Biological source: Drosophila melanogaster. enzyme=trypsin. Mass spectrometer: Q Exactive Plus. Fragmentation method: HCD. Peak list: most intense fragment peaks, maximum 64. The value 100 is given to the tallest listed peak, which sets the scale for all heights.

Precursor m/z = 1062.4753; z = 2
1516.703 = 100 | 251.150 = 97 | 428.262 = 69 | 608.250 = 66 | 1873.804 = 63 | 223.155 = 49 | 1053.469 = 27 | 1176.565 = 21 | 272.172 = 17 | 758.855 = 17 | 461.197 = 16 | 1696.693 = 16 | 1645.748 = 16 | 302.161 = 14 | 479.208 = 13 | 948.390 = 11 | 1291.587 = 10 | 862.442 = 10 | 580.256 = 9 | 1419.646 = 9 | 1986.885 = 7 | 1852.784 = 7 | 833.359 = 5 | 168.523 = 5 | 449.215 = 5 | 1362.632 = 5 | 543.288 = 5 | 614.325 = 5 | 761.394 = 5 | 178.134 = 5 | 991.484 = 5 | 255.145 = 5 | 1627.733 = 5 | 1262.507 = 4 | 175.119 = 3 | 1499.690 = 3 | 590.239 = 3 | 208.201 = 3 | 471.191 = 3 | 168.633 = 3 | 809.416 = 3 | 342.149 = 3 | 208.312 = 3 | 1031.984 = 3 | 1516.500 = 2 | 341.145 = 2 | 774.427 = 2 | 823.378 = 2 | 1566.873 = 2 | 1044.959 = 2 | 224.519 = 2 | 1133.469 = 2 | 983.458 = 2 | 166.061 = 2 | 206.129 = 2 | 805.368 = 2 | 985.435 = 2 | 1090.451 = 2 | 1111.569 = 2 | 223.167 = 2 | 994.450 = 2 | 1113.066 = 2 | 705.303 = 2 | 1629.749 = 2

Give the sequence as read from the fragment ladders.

The precursor's neutral mass is 2122.936 Da, given m/z 1062.4753 and charge 2+.

y series, C-terminal residue first, counted from water plus a proton (19.018):
y1 175.119: +156.101 = R
y2 272.172: +97.053 = P
y? 428.262: +156.090 = a gap that could be R, or G + V
y? 543.288: +115.026 = D
y? 614.325: +71.037 = A
y? 761.394: +147.069 = F
y? 862.442: +101.048 = T
y? 991.484: +129.042 = E
y? 1176.565: +185.081 = a gap that could be A + N, or G + Q
y? 1291.587: +115.022 = D
y? 1362.632: +71.045 = A
y? 1419.646: +57.014 = G
y? 1516.703: +97.057 = P
y? 1645.748: +129.045 = E
y? 1873.804: +228.056 = C(+125.05)
y? 1986.885: +113.081 = L/I
Last y -> MH+ (whole peptide): 137.06 = H

Reading from the N-terminal end, the b series starts at a proton (1.007):
b2 251.150: +250.143 = a gap that could be H + L/I
b3 479.208: +228.058 = C(+125.05)
b4 608.250: +129.042 = E
b5 705.303: +97.053 = P
b? 833.359: +128.056 = a gap that could be Q, or A + G
b? 948.390: +115.031 = D
b? 1133.469: +185.079 = a gap that could be A + N, or G + Q
b? 1262.507: +129.038 = E
b? 1696.693: +434.186 = a stretch of undetermined residues
b? 1852.784: +156.091 = a gap that could be R, or G + V
Step from the final b ion to the whole peptide (MH+ - H2O): 253.15 = a gap that could be P + R

Reading, N- to C-terminus: HLC[+125.0477]EPGAD[185.079]ETFAD[156.091]PR (unresolved stretches are given as masses). L is written for L/I.

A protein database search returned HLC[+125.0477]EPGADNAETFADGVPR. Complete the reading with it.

185.079: NA, 185.080 by calculation
156.091: GV, 156.090 by calculation
Peptide mass: 2122.938 Da (calculated).

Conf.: 99%
Peak labels:
y1+: 175.12
a2+: 223.16
b2+: 251.15
y2-NH3+: 255.15
y2+: 272.17
int PGAD: 341.15
int LC[+125.0477]: 342.15
y4+: 428.26
b3-H2O+: 461.20
int LC[+125.0477]E: 471.19
b3+: 479.21
y5+: 543.29
a4+: 580.26
b4-H2O+: 590.24
b4+: 608.25
y6+: 614.33
b5+: 705.30
y15++: 758.86
y7+: 761.39
a7+: 805.37
y16++: 823.38
b7+: 833.36
y8+: 862.44
b8+: 948.39
y18-NH3++: 985.44
y9+: 991.48
p-H2O++: 1053.47
b10+: 1133.47
y11+: 1176.57
b11+: 1262.51
y12+: 1291.59
y13+: 1362.63
y14+: 1419.65
y15-NH3+: 1499.69
y15+: 1516.70
y16-H2O+: 1627.73
y16+: 1645.75
b15+: 1696.69
b17+: 1852.78
y17+: 1873.80
y18+: 1986.89